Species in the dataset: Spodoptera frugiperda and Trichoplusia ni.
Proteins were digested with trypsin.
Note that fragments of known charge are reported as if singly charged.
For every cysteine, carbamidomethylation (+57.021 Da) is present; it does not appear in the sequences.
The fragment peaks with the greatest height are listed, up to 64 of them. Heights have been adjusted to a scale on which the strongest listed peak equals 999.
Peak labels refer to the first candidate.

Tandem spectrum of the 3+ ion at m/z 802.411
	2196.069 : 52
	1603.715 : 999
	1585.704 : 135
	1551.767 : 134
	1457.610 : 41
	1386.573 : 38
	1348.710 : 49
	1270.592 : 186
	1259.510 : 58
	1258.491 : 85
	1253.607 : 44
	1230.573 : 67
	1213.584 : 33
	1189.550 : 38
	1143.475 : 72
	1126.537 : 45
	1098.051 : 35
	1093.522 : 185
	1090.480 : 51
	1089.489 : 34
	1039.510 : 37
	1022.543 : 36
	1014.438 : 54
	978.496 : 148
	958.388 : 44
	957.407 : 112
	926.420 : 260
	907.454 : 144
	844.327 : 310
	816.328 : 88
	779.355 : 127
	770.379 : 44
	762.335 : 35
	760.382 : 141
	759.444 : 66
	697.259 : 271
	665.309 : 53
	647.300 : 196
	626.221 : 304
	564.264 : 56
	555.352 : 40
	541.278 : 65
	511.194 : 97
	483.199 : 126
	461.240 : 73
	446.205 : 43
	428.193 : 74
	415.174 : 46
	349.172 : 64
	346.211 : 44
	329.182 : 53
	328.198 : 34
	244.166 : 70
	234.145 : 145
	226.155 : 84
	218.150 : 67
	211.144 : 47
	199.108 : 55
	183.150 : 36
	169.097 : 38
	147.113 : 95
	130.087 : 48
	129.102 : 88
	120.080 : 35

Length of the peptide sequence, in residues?
Length: 23 residues.

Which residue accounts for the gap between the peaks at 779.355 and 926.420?
Measured gap 147.065 versus residue mass 147.068: a match to phenylalanine (F).

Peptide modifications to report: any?
Affirmative: deamidation on N21.

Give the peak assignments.
147.113 is y(1) +K, 234.145 is y(2) +S, 349.172 is y(3) +N(+0.98), 564.264 is y(5) +SQ, 665.309 is y(6) +T, 779.355 is y(7) +N, 926.420 is y(8) +F, 1039.510 is y(9) +I, 1126.537 is y(10) +S, 1270.592 is y(12) +GS, 1551.767 is y(15) +PAI, 1098.051 is y(21)²⁺, 211.144 is b(2) +LP, 129.102 is y(1)-H2O, 130.087 is y(1)-NH3, 647.300 is y(6)-H2O, 762.335 is y(7)-NH3, 1348.710 is b(14)-H2O, 183.150 is a(2), 329.182 is AIGS internal, 120.080 is immonium F

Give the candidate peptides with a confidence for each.
LPTTDTPKPAIGSSIFNTSQN(+0.98)SK (high)